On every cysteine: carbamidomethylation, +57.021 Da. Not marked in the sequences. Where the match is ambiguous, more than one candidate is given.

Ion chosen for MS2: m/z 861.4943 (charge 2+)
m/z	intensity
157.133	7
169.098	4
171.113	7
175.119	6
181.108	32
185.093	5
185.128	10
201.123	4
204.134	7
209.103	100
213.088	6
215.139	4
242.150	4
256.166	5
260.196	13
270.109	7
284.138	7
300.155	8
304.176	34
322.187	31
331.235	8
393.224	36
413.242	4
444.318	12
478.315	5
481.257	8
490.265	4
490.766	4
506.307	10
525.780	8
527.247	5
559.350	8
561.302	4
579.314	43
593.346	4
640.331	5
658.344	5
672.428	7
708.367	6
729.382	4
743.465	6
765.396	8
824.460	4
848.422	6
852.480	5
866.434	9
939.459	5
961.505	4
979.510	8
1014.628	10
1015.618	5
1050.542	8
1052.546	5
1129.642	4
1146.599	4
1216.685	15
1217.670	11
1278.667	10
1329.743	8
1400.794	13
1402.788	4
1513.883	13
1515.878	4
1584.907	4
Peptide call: HAIALSN[+0.9840]GTLALDLALK (99%)
Elemental formula: C77H132N20O24 | Calculated mass: 1720.9723 Da | Error: +1.0 ppm | Share of listed intensity explained: 76% | Cleavages seen: 15 of 16 | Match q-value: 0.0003 | Protein match: Aminotransferase (DegT/DnrJ/EryC1/StrS-family) (Rmet_2724, Q1LJS9) | Observed mass: 1720.974 Da | Stretches of unproven order: L16-K17
Ion assignments: 157.133: int(AI-CO) | 181.108: a2 | 185.128: int(AI) | 201.123: int(LS) | 209.103: b2 | 215.139: int(TL) | 256.166: int(AIA) | 260.196: y2 | 300.155: int(ALD) | 304.176: b3-H2O | 322.187: b3 | 331.235: y3 | 393.224: b4 | 444.318: y4 | 478.315: a5 | 481.257: b10-H2O++ | 490.265: b10++ | 490.766: b10++ iso1 | 506.307: b5 | 525.780: b11++ | 559.350: y5 | 593.346: b6 | 672.428: y6 | 708.367: b7 | 743.465: y7 | 765.396: b8 | 848.422: b9-H2O | 852.480: parent-H2O++ | 866.434: b9 | 961.505: b10-H2O | 979.510: b10 | 1014.628: y10 | 1050.542: b11 | 1129.642: y11 | 1146.599: b12-NH3 | 1216.685: y12 | 1278.667: b13 | 1329.743: y13 | 1400.794: y14 | 1513.883: y15 | 1584.907: y16

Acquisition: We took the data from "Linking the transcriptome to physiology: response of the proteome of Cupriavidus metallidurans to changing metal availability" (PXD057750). Source organism: Cupriavidus metallidurans CH34. Experimental condition: medium: Tris-buffered mineral salt medium with sodium gluconate. Proteolytic enzyme: trypsin. MS instrument: Orbitrap Exploris 480 | fragmentation: HCD.